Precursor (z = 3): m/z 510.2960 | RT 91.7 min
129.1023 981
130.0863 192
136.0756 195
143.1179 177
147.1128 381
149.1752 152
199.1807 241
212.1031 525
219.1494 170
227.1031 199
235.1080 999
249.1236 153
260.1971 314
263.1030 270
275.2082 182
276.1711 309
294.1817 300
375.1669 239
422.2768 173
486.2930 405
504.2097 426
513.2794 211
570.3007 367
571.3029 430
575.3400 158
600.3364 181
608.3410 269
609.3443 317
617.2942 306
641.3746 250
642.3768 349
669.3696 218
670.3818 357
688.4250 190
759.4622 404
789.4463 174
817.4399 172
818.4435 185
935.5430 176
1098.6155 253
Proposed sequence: IIFTGVAGAVNPEIK, 0.90
PTMs: none
Molecular formula: C71H117N17O20
Calculated monoisotopic mass: 1527.8661 Da
Error: +0.1 ppm
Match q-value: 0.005
From protein: adenosylhomocysteine nucleosidase (mtnN, D5RA59)
Position in protein: 71-85
Precursor neutral mass: 1527.866 Da
Labelled peaks: {"y1-H2O": 129.1023, "y1-NH3": 130.0863, "y1": 147.1128, "a2": 199.1807, "y2": 260.1971, "y4": 486.2930, "y5": 600.3364}

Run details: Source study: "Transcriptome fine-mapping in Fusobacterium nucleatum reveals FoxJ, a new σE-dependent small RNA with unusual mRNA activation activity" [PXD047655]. The sample analysed here came from Fusobacterium nucleatum subsp. nucleatum ATCC 23726. The digest was prepared with trypsin. Acquisition: HCD on Orbitrap Fusion.